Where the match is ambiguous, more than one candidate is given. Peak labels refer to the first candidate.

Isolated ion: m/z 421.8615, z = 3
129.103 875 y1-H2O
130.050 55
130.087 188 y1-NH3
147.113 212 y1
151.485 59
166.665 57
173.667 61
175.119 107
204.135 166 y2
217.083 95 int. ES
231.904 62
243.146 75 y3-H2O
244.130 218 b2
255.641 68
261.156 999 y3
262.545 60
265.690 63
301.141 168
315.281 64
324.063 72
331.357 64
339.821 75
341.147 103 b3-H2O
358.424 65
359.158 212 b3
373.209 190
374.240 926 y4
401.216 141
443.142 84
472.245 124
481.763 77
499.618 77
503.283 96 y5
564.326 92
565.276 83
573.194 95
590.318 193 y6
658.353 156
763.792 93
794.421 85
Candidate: KDDEGESELGGK
Estimated probability: 99%
Alternatives: none
Explained intensity: 65%
Bond coverage: 8 of 11
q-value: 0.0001
Neutral mass: 1262.563 Da

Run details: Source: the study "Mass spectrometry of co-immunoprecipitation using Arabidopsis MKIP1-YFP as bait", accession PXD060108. Organism of origin: Arabidopsis thaliana. The digesting enzyme was trypsin. Instrument | Q Exactive. The peak lists were processed by MaxQuant, which moves fragments of known charge to their 1+ m/z.